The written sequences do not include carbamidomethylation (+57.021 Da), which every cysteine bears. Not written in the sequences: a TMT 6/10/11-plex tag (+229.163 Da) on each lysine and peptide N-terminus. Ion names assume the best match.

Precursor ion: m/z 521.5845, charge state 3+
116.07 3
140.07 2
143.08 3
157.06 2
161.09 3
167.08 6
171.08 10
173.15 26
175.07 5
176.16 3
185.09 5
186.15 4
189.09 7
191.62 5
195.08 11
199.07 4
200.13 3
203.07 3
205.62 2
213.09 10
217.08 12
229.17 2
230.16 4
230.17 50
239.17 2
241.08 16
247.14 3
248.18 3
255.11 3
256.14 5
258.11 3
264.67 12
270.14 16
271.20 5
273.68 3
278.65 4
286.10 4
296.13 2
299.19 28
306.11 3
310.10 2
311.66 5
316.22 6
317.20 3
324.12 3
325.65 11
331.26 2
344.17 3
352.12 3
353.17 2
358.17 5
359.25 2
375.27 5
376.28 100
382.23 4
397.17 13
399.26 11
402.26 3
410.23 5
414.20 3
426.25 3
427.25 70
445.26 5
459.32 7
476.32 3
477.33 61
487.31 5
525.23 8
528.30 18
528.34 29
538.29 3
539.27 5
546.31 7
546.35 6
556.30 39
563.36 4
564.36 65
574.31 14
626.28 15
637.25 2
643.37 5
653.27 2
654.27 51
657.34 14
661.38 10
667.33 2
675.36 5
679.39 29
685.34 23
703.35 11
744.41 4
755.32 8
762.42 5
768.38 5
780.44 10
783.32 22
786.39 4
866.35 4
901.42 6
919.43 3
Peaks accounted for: y1 +K = 376.28 | y2 +T = 477.33 | y2 2+ = 239.17 | y3 +S = 564.36 | y4 +D = 679.39 | y5 +T = 780.44 | b1 +S[+79.9663] = 397.17 | b2 +Q = 525.23 | b3 +E = 654.27 | b4 +E = 783.32 | y1-NH3 = 359.25 | y2-H2O = 459.32 | y2-H2O 2+ = 230.16 | y3-H2O = 546.35 | y3-H2O 2+ = 273.68 | y4-H2O = 661.38 | y5-H2O = 762.42 | b2-H3PO4 = 427.25 | b3-H3PO4 = 556.30 | b3-NH3 = 637.25 | b4-H3PO4 = 685.34 | b5-H3PO4 = 786.39 | b5-H2O = 866.35 | b6-H3PO4 = 901.42 | a3 = 626.28 | a4 = 755.32 | ST-CO internal = 161.09 | ST-H2O internal = 171.08 | DS-CO internal = 175.07 | ST internal = 189.09 | TD-H2O internal = 199.07 | DS internal = 203.07 | TD internal = 217.08 | QE internal = 258.11 | intact tag = 230.17
Top hit: S[+79.9663]QEETDSTK - 99%
Theoretical neutral mass: 1561.7278 Da
Bonds covered: 8 of 8
Precursor neutral mass: 1561.732 Da

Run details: The material is from Mus musculus. Sample conditions: strain: C57BL/6J; material: pancreatic islets.